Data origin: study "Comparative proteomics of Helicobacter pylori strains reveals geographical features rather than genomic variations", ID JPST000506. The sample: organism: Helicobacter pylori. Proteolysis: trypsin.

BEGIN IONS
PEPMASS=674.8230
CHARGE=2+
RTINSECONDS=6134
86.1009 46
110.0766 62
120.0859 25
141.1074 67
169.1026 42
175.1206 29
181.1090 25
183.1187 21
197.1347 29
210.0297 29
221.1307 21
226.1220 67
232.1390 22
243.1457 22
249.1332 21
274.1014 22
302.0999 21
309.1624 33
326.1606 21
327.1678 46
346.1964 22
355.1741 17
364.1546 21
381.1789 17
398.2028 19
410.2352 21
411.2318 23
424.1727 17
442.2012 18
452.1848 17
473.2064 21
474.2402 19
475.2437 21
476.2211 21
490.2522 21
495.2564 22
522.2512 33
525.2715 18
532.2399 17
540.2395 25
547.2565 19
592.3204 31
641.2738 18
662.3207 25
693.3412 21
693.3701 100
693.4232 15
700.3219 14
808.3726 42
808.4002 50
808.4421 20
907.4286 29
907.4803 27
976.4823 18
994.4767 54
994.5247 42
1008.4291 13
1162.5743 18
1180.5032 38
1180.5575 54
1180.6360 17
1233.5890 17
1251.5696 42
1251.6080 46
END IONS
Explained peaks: {"y1 +R": 175.12, "y2 +G": 232.14, "y3 +N": 346.20, "y5 +FV": 592.32, "y6 +T": 693.37, "y7 +D": 808.40, "y8 +V": 907.48, "y9 +S": 994.48, "y11 +GE": 1180.56, "y12 +A": 1251.61, "b2 +PA": 169.10, "b3 +G": 226.12, "b4 +E": 355.17, "b5 +S": 442.20, "y9-H2O": 976.48, "y11-H2O": 1162.57, "y12-H2O": 1233.59, "b5-H2O": 424.17, "a2": 141.11, "a4": 327.17, "internal GES": 274.10, "internal DTF": 364.15}
Proposed peptides:
1. PAGESVDTFVNGR (confident, 99%)
Modified residues: none; Formula: C57H89N17O21; Matched intensity: 44%; Bond coverage: 11 of 12; Precursor neutral mass: 1347.631 Da